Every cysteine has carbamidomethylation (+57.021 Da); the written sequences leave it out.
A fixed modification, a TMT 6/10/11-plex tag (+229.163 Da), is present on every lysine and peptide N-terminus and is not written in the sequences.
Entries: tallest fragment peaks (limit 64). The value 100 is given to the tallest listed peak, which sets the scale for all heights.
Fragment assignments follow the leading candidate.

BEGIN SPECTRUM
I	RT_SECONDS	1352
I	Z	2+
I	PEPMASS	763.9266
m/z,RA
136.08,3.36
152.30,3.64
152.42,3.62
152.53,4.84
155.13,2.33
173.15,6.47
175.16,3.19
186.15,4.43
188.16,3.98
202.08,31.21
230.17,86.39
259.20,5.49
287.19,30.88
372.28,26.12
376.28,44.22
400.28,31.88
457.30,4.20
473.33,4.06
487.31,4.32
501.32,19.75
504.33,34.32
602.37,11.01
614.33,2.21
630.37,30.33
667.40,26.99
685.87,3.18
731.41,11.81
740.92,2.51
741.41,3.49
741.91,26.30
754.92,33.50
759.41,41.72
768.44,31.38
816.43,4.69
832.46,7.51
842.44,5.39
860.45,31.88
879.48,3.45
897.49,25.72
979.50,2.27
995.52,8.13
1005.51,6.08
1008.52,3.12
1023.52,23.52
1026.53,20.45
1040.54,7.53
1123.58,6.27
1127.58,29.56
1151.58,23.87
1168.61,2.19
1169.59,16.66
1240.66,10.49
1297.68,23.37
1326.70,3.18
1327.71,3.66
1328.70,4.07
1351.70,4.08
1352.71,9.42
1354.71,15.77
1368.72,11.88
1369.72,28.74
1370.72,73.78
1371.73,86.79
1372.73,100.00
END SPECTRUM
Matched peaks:
- 136.08: immonium Y
- 230.17: intact tag
- 259.20: a1
- 287.19: b1
- 372.28: a2
- 376.28: y1
- 400.28: b2
- 473.33: a3
- 487.31: y2-NH3
- 501.32: b3
- 504.33: y2
- 602.37: a4
- 630.37: b4
- 667.40: y3
- 731.41: a5
- 754.92: prec-H2O++
- 759.41: b5
- 768.44: y4
- 832.46: a6
- 842.44: b6-H2O
- 860.45: b6
- 879.48: y5-H2O
- 897.49: y5
- 995.52: a7
- 1005.51: b7-H2O
- 1008.52: y6-H2O
- 1023.52: b7
- 1026.53: y6
- 1123.58: a8
- 1127.58: y7
- 1151.58: b8
- 1240.66: y8
Sequence: GLTEETYQK
Confidence in the match: 0.99
Modified residues: only the fixed ones; Molecular formula: C62[13C]8H113N13[15N]2O22; Calculated monoisotopic mass: 1525.8394 Da; Precursor error: -0.5 ppm; Share of listed intensity explained: 58%; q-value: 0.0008; Residues the ladder does not order: none

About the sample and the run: The sample derives from Chryseobacterium sp. P567. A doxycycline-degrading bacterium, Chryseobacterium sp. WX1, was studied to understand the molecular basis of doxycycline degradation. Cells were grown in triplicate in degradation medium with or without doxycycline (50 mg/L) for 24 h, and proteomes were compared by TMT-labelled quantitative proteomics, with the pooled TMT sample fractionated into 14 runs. The protease used was trypsin. MS instrument: Orbitrap Exploris 480 | fragmentation: HCD.